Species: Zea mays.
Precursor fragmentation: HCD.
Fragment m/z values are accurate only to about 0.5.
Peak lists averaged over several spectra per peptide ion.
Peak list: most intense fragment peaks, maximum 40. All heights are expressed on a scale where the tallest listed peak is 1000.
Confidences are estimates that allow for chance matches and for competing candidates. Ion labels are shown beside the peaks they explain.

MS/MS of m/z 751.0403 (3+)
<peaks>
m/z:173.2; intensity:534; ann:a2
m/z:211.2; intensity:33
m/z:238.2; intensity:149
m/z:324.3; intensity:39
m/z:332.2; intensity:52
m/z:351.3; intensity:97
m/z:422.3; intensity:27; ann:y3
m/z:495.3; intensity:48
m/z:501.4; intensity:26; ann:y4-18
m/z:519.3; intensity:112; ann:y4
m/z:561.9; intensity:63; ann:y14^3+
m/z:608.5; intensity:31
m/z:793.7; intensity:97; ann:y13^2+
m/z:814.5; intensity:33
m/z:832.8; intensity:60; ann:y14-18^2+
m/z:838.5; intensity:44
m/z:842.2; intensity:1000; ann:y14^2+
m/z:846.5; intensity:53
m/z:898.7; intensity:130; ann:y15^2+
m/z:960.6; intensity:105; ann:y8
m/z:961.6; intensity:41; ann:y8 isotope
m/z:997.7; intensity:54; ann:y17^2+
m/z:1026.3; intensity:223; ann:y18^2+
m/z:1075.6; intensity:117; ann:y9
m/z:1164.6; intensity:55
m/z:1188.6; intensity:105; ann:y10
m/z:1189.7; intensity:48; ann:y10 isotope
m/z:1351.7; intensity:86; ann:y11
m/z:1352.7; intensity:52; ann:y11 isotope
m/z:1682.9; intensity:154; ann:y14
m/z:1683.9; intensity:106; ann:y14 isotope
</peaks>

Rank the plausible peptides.
TVGPTLPSFYLDDGRLPC(+57.02)DK (high, 99%)

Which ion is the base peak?
For m/z 842.2, the assignment is y14^2+: the last 14 residues (PSFYLDDGRLPCDK), charge 2+.

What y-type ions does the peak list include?
y3, y4, y8, y9, y10, y11, y13, y14, y15, y17 and y18.

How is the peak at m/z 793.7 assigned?
mz=793.7; ion=y13^2+; description=the last 13 residues (SFYLDDGRLPCDK), charge 2+